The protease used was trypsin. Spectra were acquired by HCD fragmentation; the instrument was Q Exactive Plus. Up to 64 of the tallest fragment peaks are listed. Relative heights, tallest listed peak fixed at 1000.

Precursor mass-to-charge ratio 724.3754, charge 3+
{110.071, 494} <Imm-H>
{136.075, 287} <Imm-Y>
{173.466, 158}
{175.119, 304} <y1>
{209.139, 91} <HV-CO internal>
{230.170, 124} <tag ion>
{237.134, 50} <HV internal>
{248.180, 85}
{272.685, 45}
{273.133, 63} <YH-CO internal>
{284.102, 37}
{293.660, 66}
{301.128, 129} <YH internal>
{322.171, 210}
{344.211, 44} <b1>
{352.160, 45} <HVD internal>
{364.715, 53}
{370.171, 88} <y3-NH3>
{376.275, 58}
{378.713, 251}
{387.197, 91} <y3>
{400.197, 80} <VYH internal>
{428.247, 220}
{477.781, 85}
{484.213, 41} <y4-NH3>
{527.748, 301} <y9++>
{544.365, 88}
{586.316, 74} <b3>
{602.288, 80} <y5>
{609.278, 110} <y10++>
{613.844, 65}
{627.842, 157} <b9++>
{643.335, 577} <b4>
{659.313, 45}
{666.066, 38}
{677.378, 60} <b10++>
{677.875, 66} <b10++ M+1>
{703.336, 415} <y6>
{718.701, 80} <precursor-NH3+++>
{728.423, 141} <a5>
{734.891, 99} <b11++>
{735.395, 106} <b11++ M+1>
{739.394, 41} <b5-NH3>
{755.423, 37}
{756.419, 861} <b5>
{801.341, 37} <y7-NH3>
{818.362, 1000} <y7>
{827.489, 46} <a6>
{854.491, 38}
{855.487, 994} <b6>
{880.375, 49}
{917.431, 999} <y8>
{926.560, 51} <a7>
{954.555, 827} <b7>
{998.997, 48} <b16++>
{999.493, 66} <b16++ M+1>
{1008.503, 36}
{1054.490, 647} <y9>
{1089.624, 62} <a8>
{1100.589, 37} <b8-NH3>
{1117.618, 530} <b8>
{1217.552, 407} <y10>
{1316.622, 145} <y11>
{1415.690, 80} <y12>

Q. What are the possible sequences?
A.
1) (tmt)-NNQGIVVYHVDTTNPDR (90%)

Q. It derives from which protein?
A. Cystathionine beta-lyase (CTHT_0034240, G0S655, Chaetomium thermophilum), residues 150 to 166.